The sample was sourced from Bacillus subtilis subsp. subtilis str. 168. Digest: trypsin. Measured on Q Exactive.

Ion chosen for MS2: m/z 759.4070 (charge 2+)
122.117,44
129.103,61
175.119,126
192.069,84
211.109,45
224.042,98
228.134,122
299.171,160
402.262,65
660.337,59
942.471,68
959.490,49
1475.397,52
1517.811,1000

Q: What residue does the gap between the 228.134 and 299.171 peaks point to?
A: The step is 71.037; alanine (A) has residue mass 71.037 and matches it.

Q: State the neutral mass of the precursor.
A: 1516.799 Da [(m/z − 1.00728) × 2].

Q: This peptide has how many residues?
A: It has 13 residues.

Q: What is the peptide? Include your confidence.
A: VQAFLALDEERAR (high, 99%)

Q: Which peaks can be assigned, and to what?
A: {"175.12": "y1", "660.34": "y5", "959.49": "y8", "228.13": "b2", "299.17": "b3", "942.47": "y8-NH3", "211.11": "b2-NH3", "1517.81": "precursor"}

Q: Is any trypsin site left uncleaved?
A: Count: 1. Location: after R11.

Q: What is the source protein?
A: Glutamyl-tRNA(Gln) amidotransferase subunit A (gatA, O06491), residues 40 to 52.

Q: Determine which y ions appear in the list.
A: y1, y5 and y8.

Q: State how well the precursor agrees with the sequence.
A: A theoretical m/z of 759.4072 puts the error at -0.2 ppm.